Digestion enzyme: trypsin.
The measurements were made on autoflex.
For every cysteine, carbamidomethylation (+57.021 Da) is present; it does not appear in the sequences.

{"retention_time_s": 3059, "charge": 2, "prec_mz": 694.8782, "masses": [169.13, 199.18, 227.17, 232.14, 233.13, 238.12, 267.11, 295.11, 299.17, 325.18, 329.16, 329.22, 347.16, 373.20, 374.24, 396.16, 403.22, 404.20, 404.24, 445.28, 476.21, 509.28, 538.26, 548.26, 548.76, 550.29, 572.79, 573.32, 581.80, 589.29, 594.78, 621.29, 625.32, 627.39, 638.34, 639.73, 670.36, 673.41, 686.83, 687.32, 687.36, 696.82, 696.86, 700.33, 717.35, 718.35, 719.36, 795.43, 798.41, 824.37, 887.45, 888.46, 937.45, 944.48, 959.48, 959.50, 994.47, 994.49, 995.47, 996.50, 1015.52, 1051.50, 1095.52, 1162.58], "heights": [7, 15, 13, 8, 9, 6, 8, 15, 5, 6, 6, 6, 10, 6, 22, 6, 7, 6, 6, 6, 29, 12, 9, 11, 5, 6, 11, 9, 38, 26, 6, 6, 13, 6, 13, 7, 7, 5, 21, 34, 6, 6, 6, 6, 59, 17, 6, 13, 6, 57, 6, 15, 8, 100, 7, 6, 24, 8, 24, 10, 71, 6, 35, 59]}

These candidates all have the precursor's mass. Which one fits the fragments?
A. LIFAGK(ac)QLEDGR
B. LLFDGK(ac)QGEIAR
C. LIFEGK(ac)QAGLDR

A
b and y ions with a match: 14 for A, 6 for B and 7 for C.

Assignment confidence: 90%
Peak labels:
232.14,y2
347.16,y3
476.21,y4
589.29,y5
717.35,y6
887.45,y7
944.48,y8
1015.52,y9
1162.58,y10
581.80,y10^2
638.34,y11^2
227.17,b2
374.24,b3
445.28,b4
700.33,y6-NH3
572.79,y10-H2O^2
199.18,a2
299.17,internal K(ac)Q